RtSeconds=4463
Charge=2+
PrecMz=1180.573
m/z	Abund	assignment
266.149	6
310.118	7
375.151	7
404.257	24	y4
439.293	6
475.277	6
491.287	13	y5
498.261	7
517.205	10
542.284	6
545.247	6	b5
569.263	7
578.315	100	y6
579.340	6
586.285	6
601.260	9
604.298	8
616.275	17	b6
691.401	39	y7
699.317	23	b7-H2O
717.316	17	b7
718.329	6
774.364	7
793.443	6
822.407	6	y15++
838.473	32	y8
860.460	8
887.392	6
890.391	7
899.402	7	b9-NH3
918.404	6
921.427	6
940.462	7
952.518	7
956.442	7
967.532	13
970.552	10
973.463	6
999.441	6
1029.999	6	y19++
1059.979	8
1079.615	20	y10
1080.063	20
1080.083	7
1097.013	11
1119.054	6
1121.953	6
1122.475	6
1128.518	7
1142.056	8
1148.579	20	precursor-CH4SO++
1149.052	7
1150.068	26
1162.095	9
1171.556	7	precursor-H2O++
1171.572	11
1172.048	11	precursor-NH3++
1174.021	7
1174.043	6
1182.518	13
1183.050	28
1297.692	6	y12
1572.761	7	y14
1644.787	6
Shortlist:
* VAMQDATAQM(+15.99)AM(+15.99)LQFISSGLSK, almost certain
Formula: C99H166N26O34S3 | Calculated mass: 2359.1222 Da | Intensity explained: 48% | Backbone bonds with an ion: 12 of 21 | Neutral mass: 2359.131 Da | Order taken from the database: V1-M3, Q4-D5, Q9-M10, A11-M12, L13-Q14, G19-K22

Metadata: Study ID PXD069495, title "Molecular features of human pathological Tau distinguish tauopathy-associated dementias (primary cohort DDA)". Sample from Homo sapiens. Experimental condition: material: cerebral cortex; clinical group: chronic traumatic encephalopathy; extract: sarkosyl-insoluble fraction. Protease used: trypsin. Instrument = timsTOF Pro.